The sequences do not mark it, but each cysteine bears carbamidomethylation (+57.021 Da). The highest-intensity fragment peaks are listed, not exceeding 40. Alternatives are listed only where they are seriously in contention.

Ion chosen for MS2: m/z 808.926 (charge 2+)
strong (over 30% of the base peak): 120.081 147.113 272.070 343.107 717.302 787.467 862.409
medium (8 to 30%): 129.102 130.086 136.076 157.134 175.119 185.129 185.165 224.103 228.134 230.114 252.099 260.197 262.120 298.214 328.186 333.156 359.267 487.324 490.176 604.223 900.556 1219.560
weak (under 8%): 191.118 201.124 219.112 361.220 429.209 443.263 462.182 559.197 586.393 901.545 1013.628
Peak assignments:
147.113  y1
260.197  y2
359.267  y3
487.324  y5
586.393  y6
787.467  y8
900.556  y9
1013.628  y10
272.070  b2
343.107  b3
490.176  b4
604.223  b5
717.302  b6
129.102  y1-H2O
130.086  y1-NH3
462.182  a4
191.118  int AF-CO
219.112  int AF
228.134  int NL
262.120  int FN
333.156  int AFN
120.081  imm. F
Putative peptide: (pyro)-QCAFNLINSVGAVLK (confidence 0.99)
Explained intensity: 65%; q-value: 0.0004; Precursor neutral mass: 1615.837 Da

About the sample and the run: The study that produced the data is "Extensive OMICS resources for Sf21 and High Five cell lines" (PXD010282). Organisms in this study: Spodoptera frugiperda and Trichoplusia ni. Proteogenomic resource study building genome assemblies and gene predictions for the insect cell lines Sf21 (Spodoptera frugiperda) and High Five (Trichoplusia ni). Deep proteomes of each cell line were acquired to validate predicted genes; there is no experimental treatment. Conditions of this sample: strain: Sf21; material: cells; extract: tryptic peptides, high pH reversed-phase prefractionated; method: MaxQuant Andromeda peak list, HCD FTMS. Protease used: trypsin. These are deconvoluted peaks, so an ion of higher charge, the precursor included, can appear at its 1+ m/z.